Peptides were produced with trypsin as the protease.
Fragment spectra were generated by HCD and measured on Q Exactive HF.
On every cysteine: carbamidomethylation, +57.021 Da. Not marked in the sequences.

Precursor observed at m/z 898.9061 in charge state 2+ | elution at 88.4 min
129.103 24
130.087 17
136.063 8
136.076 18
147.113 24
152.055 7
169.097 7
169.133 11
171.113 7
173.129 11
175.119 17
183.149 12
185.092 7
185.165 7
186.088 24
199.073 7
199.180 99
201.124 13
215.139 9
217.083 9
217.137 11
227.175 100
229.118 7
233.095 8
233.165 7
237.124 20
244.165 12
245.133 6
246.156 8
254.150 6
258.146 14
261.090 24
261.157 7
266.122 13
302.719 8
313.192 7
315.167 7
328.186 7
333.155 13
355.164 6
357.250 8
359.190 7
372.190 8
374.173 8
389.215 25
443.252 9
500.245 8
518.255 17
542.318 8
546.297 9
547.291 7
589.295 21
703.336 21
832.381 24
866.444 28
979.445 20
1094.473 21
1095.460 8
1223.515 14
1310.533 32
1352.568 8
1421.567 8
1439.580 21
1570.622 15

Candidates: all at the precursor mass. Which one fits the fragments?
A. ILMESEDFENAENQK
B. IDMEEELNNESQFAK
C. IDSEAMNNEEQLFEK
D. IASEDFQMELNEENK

A, that is, ILMESEDFENAENQK. b and y ions matched to peaks: 13 for A, 2 for B, 2 for C and 2 for D.

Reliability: almost certain, 99%
Fragment assignments:
* 129.103 = y1-H2O
* 130.087 = y1-NH3
* 147.113 = y1
* 186.088 = int(NA)
* 199.073 = int(ES-H2O)
* 199.180 = a2
* 217.083 = int(ES)
* 217.137 = int(LM-CO)
* 227.175 = b2
* 233.095 = int(ME-CO)
* 245.133 = int(LM)
* 258.146 = y2-NH3
* 261.090 = int(ME)
* 372.190 = y3-NH3
* 374.173 = int(LME)
* 389.215 = y3
* 500.245 = y4-H2O
* 518.255 = y4
* 589.295 = y5
* 703.336 = b6
* 832.381 = y7
* 979.445 = y8
* 1094.473 = b9
* 1223.515 = y10
* 1310.533 = y11
* 1421.567 = y12-H2O
* 1439.580 = y12
* 1570.622 = y13